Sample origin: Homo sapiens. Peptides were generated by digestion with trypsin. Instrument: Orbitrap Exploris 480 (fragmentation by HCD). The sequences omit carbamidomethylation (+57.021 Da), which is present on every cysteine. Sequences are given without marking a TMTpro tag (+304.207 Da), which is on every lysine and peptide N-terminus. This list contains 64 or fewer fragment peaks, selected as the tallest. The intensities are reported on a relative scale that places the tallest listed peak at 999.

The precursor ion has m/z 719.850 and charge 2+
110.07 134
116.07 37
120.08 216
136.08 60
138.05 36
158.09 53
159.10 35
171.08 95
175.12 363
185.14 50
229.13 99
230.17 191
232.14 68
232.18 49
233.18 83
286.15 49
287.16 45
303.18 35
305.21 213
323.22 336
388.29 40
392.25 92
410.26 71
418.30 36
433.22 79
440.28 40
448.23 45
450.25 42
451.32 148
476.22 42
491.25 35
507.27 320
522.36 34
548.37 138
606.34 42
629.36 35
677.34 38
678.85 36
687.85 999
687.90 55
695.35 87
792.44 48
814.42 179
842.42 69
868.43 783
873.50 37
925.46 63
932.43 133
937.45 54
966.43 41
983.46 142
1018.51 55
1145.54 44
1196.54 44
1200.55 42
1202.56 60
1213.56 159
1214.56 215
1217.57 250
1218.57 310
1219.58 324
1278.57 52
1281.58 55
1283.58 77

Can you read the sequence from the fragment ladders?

The precursor sits at m/z 719.850 with charge 2+, so the neutral mass is 1437.685 Da.

y ions: C-terminus first, starting mass water plus a proton (19.018):
y1 175.12: +156.10 = R
y2 303.18: +128.06 = Q
y3 450.25: +147.07 = F
y(n) 932.43: +482.18 = an open gap
The whole peptide (MH+) lies 506.26 above the last y ion, matching tentatively D + S, after taking off the terminal +304.21, order unknown

b series, read from the N-terminus, beginning at a proton (1.007):
b1 392.25: +391.24 = S with the terminal +304.21
b2 507.27: +115.02 = D
b4 695.35: +188.08 = tentatively G + M, or S + T, order unknown
b5 842.42: +147.07 = F

The complement of y 450.25 lies 147.03 from b 842.42: M(+15.99)

These singly charged ions give only part of the sequence: SD<188.08>FM[Oxidation]FQR.

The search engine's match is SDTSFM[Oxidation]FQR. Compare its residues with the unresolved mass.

Gap 188.08 -> TS (188.080)
The whole peptide comes to 1437.688 Da, against 1437.685 measured.

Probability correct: 0.99
Peaks accounted for: 120.08: F immonium, 158.09: y1-NH3, 175.12: y1, 286.15: y2-NH3, 303.18: y2, 305.21: whole tag, 392.25: b1, 433.22: y3-NH3, 450.25: y3, 507.27: b2, 677.34: b4-H2O, 687.85: precursor-CH4SO++, 695.35: b4, 814.42: a5, 842.42: b5, 868.43: y7-CH4SO, 925.46: b6-CH4SO, 932.43: y7, 983.46: y8-CH4SO